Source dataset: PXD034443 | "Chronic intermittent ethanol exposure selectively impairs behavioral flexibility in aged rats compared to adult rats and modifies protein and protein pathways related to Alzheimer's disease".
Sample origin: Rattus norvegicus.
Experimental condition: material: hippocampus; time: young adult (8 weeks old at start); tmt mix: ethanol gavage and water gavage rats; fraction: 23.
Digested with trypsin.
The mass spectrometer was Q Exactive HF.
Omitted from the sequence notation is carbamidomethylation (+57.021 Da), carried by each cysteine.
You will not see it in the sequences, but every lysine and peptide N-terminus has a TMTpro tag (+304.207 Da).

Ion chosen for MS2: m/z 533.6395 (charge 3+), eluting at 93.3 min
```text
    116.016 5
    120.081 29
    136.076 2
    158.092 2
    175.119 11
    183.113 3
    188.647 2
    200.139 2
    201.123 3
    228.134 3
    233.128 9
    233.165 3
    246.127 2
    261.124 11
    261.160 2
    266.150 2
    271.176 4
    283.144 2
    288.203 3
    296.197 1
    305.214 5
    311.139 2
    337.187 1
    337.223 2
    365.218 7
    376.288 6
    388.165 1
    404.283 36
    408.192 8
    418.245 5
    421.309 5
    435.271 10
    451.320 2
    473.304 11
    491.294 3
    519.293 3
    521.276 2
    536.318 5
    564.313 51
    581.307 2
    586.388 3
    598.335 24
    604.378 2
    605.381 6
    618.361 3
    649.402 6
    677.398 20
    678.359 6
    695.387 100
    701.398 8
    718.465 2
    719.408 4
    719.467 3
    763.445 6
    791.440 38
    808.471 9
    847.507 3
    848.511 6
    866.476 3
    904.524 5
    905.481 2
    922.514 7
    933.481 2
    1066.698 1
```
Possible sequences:
  VCLNLPYFLR, 99%
Mods: only the fixed ones
Backbone bonds with an ion: 9 of 9
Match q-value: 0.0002
Measured neutral mass: 1597.897 Da
Order taken from the database: none
Identified fragments:
175.119,y1
288.203,y2
435.271,y3
598.335,y4
695.387,y5
808.471,y6
922.514,y7
404.283,b1
564.313,b2
677.398,b3
791.440,b4
904.524,b5
158.092,y1-NH3
271.176,y2-NH3
418.245,y3-NH3
581.307,y4-NH3
678.359,y5-NH3
905.481,y7-NH3
376.288,a1
536.318,a2
649.402,a3
763.445,a4
200.139,internal-LN-CO
228.134,internal-LN
233.128,internal-PY-CO
233.165,internal-FL-CO
261.124,internal-PY
261.160,internal-FL
283.144,internal-YF-CO
311.139,internal-YF
388.165,internal-CLN
408.192,internal-PYF
521.276,internal-LPYF
120.081,immonium F
136.076,immonium Y
305.214,cleaved tag